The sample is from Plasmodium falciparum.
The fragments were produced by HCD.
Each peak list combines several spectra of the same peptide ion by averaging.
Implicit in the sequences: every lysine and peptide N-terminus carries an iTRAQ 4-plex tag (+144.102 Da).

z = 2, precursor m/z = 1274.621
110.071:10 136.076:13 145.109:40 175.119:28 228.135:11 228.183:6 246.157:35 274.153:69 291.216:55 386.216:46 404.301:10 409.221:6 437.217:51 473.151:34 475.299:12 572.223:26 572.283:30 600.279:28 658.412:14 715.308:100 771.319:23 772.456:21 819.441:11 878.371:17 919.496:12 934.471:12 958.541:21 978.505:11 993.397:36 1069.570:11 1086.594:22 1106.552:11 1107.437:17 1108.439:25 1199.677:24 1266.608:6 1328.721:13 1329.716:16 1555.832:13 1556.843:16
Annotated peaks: 175.119: y1, 386.216: y3, 658.412: y4, 772.456: y5, 958.541: y6, 1086.594: y7, 1199.677: y8, 1328.721: y9, 274.153: b1, 437.217: b2, 600.279: b3, 715.308: b4, 878.371: b5, 993.397: b6, 1107.437: b7, 1069.570: y7-NH3, 246.157: a1, 409.221: a2, 572.283: a3, 228.135: NL internal, 136.076: imm(Y), 145.109: intact tag, 1329.716: y9+i
Peptide matches:
* EYYDYDNLELQWNKPNR | 99%
PTMs: only the fixed ones
Theoretical neutral mass: 2547.2274 Da
Cleavages seen: 15 of 16